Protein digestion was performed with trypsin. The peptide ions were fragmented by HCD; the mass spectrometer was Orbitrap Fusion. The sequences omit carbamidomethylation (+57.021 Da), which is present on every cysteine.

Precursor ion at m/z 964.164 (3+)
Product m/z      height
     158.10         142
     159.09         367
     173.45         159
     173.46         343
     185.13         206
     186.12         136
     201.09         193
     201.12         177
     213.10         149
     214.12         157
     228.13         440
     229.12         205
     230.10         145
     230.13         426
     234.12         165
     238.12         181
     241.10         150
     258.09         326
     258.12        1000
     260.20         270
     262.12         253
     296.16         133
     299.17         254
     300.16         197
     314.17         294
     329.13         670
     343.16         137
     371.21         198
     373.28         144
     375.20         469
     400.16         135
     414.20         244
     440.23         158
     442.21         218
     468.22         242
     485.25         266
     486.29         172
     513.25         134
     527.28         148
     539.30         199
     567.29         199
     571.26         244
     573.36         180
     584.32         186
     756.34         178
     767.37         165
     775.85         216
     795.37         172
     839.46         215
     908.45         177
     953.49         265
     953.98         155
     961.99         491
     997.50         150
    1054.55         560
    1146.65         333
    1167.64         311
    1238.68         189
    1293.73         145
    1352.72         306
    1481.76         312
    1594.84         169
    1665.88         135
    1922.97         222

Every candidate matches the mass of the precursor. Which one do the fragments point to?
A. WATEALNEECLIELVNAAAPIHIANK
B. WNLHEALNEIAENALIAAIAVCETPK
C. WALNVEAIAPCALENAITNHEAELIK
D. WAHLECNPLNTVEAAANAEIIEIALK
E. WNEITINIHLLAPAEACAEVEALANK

The answer is C, WALNVEAIAPCALENAITNHEAELIK. Series b and y, matched ions: 2 for A, 1 for B, 18 for C, 4 for D and 2 for E.

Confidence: 99%
Assignments: 260.20 -> y2 +IK, 373.28 -> y3 +L, 573.36 -> y5 +AE, 839.46 -> y7 +HE, 1054.55 -> y9 +TN, 1167.64 -> y10 +I, 1238.68 -> y11 +A, 1352.72 -> y12 +N, 1481.76 -> y13 +E, 1594.84 -> y14 +L, 1665.88 -> y15 +A, 1922.97 -> y17 +PC, 961.99 -> y17^2, 997.50 -> y18^2 +A, 258.12 -> b2 +WA, 371.21 -> b3 +L, 485.25 -> b4 +N, 584.32 -> b5 +V, 468.22 -> b4-NH3, 567.29 -> b5-NH3, 767.37 -> b7-NH3, 230.13 -> a2, 185.13 -> internal AL, 186.12 -> internal NV-CO, 201.09 -> internal EA, 201.12 -> internal VE-CO, 214.12 -> internal NV, 228.13 -> internal LN, 229.12 -> internal VE, 230.10 -> internal PC-CO, 258.09 -> internal PC, 296.16 -> internal EAI-H2O, 299.17 -> internal ALN, 300.16 -> internal VEA, 314.17 -> internal EAI, 329.13 -> internal APC, 343.16 -> internal NVE, 400.16 -> internal APCA, 414.20 -> internal NVEA, 442.21 -> internal IAPC, 571.26 -> internal PCALE, 159.09 -> imm W